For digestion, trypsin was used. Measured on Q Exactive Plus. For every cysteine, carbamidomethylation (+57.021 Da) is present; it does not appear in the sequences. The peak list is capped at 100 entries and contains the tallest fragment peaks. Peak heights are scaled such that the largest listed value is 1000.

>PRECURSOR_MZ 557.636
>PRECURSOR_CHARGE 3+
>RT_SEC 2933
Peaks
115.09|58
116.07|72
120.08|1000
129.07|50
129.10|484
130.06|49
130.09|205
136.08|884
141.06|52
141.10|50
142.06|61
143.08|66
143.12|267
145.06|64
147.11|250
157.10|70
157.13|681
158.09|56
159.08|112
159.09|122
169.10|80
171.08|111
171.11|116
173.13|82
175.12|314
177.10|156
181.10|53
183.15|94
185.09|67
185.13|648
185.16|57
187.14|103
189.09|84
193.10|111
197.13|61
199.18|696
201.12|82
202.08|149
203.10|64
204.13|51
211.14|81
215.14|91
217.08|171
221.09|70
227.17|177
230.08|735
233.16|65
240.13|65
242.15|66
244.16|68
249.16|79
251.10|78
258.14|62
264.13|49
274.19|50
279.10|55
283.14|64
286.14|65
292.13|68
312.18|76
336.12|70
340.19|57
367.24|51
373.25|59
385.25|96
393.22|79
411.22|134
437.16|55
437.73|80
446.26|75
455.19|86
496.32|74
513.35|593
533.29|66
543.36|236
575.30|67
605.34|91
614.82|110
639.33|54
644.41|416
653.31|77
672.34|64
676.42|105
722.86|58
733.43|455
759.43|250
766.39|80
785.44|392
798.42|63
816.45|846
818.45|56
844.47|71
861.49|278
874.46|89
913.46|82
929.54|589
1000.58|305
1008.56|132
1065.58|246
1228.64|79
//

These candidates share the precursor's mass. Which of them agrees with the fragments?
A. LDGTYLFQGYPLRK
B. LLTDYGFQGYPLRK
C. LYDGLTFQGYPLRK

B, LLTDYGFQGYPLRK. Series b and y, matched ions: 7 for A, 13 for B and 6 for C.

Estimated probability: 99%
Ions assigned: 120.08 is immonium F, 129.10 is y(1)-H2O, 130.09 is y(1)-NH3, 136.08 is immonium Y, 147.11 is y(1), 199.18 is a(2), 227.17 is b(2), 336.12 is internal-DYG, 367.24 is internal-PLR, 437.16 is internal-TDYG, 496.32 is y(4)-NH3, 513.35 is y(4), 533.29 is y(9)^2+, 614.82 is y(10)^2+, 672.34 is y(11)^2+, 676.42 is y(5), 722.86 is y(12)^2+, 733.43 is y(6), 844.47 is y(7)-NH3, 861.49 is y(7), 1008.56 is y(8), 1065.58 is y(9), 1228.64 is y(10)
Probable second peptide in the scan: IALGDTGLVVR, charge 2, m/z 557.34; its peaks: 175.12 is y(1), 185.13 is b(2), 274.19 is y(2), 373.25 is y(3), 543.36 is y(5), 644.41 is y(6), 759.43 is y(7), 816.45 is y(8), 929.54 is y(9), 1000.58 is y(10)